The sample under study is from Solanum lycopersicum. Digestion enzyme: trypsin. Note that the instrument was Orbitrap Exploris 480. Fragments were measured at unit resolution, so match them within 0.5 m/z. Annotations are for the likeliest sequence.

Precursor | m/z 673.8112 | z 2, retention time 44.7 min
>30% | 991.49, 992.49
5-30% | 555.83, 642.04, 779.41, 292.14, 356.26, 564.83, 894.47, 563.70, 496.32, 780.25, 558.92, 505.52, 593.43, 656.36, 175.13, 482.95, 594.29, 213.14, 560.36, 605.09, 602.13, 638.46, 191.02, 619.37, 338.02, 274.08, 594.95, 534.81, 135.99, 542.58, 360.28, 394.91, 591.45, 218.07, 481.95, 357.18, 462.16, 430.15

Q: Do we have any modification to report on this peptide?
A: Yes. Reportable: oxidation on M1.

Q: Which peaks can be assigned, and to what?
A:
135.99  immonium Y
175.13  y1
191.02  a2
338.02  b3-H2O
356.26  b3
357.18  b3 isotope
496.32  y9++
555.83  y10-H2O++
564.83  y10++
591.45  y11-H2O++
593.43  y5
779.41  y7
780.25  y7 isotope
894.47  y8
991.49  y9
992.49  y9 isotope

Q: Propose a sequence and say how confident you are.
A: M(+15.99)AHPDGEYAIAR, near certain